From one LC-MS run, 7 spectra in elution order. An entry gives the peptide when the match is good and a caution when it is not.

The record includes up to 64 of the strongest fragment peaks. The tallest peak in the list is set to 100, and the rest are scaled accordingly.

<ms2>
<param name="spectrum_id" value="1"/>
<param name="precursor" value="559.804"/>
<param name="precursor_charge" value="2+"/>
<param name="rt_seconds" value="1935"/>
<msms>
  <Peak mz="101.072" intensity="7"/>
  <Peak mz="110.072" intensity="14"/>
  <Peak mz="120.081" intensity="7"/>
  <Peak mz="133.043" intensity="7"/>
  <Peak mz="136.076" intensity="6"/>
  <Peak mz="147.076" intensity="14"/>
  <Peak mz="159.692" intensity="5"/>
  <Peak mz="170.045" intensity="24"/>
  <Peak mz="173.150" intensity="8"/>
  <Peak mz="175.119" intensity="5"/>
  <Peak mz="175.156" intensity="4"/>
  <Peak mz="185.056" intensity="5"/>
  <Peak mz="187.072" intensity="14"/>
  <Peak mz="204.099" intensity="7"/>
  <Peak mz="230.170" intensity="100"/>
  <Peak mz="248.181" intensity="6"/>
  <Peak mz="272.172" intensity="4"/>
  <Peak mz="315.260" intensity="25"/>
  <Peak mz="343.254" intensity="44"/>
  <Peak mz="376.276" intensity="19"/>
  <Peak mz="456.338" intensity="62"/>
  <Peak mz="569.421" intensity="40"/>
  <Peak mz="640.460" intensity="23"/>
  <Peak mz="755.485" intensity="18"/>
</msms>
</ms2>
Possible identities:
  (tmt)-IIIADC(cam)GQ (firm, 99%)
Modified residues: a TMT 6/10/11-plex tag on the N-terminus and carbamidomethylation on C6
Backbone bonds with an ion: 7 of 7
Protein: Peptidyl-prolyl cis-trans isomerase (ppiaa, A0A8M1PHT1)
Location: 156-163
Order not shown by the fragments: none
Fragment annotation:
ion	m/z
y1	147.076
y2	204.099
b1	343.254
b2	456.338
b3	569.421
b4	640.460
b5	755.485
y2-NH3	187.072
a1	315.260
imm(Q)	101.072
imm(C(cam))	133.043
cleaved tag	230.170

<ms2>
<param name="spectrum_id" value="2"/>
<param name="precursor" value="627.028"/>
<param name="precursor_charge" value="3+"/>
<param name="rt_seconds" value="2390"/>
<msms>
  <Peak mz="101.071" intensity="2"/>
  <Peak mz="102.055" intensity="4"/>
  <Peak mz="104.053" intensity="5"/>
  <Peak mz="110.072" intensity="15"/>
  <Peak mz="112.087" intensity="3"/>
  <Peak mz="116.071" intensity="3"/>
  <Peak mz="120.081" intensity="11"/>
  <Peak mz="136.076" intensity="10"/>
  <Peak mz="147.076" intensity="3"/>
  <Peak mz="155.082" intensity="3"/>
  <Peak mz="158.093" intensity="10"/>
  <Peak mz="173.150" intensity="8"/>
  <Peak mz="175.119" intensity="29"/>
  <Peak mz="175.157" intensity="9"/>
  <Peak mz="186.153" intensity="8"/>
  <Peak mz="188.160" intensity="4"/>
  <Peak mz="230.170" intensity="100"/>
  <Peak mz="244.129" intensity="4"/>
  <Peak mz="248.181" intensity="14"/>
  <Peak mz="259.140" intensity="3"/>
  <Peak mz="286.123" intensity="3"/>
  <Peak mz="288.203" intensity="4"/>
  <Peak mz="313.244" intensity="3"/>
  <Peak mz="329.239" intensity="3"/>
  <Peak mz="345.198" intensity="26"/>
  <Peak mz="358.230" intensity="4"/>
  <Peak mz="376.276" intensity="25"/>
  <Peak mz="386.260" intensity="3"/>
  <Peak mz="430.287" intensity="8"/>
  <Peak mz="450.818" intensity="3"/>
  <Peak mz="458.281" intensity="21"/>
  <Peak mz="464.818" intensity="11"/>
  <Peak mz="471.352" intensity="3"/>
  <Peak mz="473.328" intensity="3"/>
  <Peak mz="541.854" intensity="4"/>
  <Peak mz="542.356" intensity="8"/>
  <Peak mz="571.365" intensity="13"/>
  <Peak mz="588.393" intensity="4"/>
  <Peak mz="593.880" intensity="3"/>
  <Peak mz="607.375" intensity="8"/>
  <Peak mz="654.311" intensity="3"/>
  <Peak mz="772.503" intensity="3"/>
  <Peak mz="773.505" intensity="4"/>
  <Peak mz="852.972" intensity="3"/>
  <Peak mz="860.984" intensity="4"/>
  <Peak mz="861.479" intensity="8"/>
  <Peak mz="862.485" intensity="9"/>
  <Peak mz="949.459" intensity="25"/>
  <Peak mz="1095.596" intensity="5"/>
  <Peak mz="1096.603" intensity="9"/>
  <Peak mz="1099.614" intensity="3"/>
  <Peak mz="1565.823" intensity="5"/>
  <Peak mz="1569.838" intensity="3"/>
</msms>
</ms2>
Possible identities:
  (tmt)-DLLK(tmt)PGMVTGMTR picked at isotope +2 (firm, 99%)
Modified residues: a TMT 6/10/11-plex tag on the N-terminus and a TMT 6/10/11-plex tag on K4
Backbone bonds with an ion: 7 of 12
Protein: Leukocyte elastase inhibitor isoform X1 (serpinb1, A0AC58I2K6)
Location: 146-158
Order not shown by the fragments: P5-G6, V8-T12
Fragment annotation:
ion	m/z
y1	175.119
y9	949.459
b1	345.198
b2	458.281
b3	571.365
b4^2	464.818
b6^2	541.854
b7^2	607.375
y1-NH3	158.093
y2-NH3	259.140
a2	430.287
int PGM	286.123
imm(M)	104.053
imm(R-NH3)	112.087
cleaved tag	230.170
b6^2 M+1	542.356

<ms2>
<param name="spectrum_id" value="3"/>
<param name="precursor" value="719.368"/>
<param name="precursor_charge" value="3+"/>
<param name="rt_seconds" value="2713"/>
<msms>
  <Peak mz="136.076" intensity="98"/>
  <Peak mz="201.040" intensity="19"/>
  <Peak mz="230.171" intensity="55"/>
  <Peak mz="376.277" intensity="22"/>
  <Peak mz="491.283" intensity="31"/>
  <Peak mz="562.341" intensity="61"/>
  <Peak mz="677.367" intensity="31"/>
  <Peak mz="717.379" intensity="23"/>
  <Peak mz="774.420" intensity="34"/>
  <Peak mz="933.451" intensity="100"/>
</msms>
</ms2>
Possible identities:
  (tmt)-FNPETDYLTAPN(deam)GEK(tmt) picked at isotope +1 (fair, 80%)
  something else (speculative, 20%)
Fragment annotation:
ion	m/z
y1	376.277
y3	562.341
y4	677.367
y5	774.420
b2	491.283
b4	717.379
b6	933.451
imm(Y)	136.076
cleaved tag	230.171

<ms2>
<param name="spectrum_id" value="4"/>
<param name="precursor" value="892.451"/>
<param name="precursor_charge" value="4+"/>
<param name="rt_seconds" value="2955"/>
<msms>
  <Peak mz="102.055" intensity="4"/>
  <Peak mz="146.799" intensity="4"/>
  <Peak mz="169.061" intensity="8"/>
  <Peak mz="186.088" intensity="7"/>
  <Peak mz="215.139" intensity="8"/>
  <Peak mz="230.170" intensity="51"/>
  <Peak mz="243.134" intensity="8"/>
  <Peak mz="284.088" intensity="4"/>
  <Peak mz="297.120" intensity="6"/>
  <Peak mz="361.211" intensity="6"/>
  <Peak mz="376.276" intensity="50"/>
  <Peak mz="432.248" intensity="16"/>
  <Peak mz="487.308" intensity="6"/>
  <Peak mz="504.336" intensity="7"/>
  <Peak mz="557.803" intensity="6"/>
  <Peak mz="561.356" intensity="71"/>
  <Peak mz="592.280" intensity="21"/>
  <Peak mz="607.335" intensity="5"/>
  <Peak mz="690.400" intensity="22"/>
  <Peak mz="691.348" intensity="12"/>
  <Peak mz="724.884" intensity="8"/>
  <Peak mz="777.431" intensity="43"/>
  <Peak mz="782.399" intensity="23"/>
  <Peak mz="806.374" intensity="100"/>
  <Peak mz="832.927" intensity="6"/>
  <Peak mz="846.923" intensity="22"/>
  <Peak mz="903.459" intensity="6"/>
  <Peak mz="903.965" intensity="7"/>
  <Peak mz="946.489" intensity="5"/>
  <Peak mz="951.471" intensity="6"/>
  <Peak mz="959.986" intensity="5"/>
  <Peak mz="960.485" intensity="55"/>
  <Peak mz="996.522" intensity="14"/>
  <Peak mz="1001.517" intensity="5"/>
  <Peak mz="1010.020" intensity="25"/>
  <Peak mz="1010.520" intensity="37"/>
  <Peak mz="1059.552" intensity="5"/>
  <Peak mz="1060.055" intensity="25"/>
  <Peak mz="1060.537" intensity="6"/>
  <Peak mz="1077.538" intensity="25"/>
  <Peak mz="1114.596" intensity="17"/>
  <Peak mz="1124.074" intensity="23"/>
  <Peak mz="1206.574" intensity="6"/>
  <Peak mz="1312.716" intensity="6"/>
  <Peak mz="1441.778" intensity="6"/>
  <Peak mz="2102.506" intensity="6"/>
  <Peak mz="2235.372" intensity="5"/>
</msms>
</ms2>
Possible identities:
  (tmt)-MAC(cam)VDPSTK(tmt)DELNVVEIEGQDSEGQK(tmt) picked at isotope +1 (firm, 99%)
Modified residues: a TMT 6/10/11-plex tag on the N-terminus, carbamidomethylation on C3, a TMT 6/10/11-plex tag on K9 and a TMT 6/10/11-plex tag on K26
Backbone bonds with an ion: 20 of 25
Protein: Nucleophosmin (npm1a, E7FCU0)
Location: 40-65
Order not shown by the fragments: P6-K9, G19-D21
Fragment annotation:
ion	m/z
y1	376.276
y2	504.336
y3	561.356
y4	690.400
y5	777.431
y8	1077.538
y9	1206.574
b1	361.211
b2	432.248
b3	592.280
b4	691.348
b5	806.374
b9^2	724.884
b10^2	782.399
b11^2	846.923
b12^2	903.459
b13^2	960.485
b14^2	1010.020
b15^2	1059.552
b16^2	1124.074
y2-NH3	487.308
b13-H2O^2	951.471
int GQ	186.088
int EL-CO	215.139
int EL	243.134
imm(E)	102.055
cleaved tag	230.170
b12^2 M+1	903.965
b14^2 M+1	1010.520
b15^2 M+1	1060.055

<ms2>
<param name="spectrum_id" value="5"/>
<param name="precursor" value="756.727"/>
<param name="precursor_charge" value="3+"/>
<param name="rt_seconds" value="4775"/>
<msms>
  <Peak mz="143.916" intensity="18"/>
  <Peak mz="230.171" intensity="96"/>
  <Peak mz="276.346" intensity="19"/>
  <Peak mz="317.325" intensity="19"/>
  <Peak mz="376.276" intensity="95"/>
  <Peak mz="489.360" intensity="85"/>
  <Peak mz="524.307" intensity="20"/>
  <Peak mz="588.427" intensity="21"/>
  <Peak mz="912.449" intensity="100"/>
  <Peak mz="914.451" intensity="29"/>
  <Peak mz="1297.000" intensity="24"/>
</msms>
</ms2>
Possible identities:
  (tmt)-FFLC(cam)DPNDPAGSEVIK(tmt) picked at isotope +1 (good, 90%)
Modified residues: a TMT 6/10/11-plex tag on the N-terminus, carbamidomethylation on C4 and a TMT 6/10/11-plex tag on K16
Backbone bonds with an ion: 5 of 15
Protein: Paraoxonase (pon3.1, E7FFZ8)
Location: 291-306
Order not shown by the fragments: F1-F2, L3-D5, P6-E13
Fragment annotation:
ion	m/z
y1	376.276
y2	489.360
y3	588.427
b2	524.307
b5	912.449
cleaved tag	230.171

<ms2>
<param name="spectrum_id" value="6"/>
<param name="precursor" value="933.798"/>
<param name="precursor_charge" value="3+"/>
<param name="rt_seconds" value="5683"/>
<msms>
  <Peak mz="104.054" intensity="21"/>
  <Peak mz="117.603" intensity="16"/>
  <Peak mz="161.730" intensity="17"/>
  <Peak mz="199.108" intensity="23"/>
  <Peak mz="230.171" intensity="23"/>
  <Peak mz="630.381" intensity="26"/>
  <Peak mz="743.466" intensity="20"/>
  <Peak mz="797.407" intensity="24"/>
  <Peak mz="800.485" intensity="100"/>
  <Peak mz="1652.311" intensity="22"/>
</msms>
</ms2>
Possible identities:
  (tmt)-TWLLGMGASIPSPTMNDSSSC(cam)K(tmt) picked at isotope +1 (tentative, 60%)
  something else (tentative, 40%)
Fragment annotation:
ion	m/z
y5	797.407
b3	630.381
b4	743.466
b5	800.485
int PT	199.108
imm(M)	104.054
cleaved tag	230.171

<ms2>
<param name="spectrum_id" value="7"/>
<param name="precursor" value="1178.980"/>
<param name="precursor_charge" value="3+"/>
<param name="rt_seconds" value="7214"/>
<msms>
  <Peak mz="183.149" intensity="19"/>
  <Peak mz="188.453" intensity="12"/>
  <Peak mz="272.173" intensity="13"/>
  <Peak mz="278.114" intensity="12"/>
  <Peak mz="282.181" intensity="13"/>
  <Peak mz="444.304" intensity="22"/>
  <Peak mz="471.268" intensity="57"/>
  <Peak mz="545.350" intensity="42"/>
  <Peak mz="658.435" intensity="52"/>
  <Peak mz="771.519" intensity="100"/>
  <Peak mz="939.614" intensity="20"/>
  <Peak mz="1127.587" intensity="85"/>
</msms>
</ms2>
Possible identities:
  (tmt)-TITILPALIQSEPEPIYNAIPLSFPDAQPR picked at isotope +1 (fair, 75%)
  (tmt)-TITILPALIQSEPEPIYN(deam)AIPLSFPDAQPR (speculative, 10%)
  something else (speculative, 15%)
A deamidated peptide is hard to tell from a heavier isotope of the unmodified one.
Protein: Complement component C9 (c9, B8A565)
Location: 536-565
Fragment annotation for the first candidate:
ion	m/z
y2	272.173
y4	471.268
y10	1127.587
b2	444.304
b3	545.350
b4	658.435
b5	771.519
b7	939.614
int YN	278.114
int LPA	282.181

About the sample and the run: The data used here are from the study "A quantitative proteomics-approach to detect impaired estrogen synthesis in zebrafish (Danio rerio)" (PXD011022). The sample was obtained from Danio rerio. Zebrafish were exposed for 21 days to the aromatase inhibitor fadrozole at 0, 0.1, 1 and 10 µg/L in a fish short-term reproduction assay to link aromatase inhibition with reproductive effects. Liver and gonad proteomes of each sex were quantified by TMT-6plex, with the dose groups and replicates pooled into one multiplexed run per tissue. Sample details: material: testis; time: 21 days exposure. enzyme=trypsin. Instrument of acquisition: Q Exactive.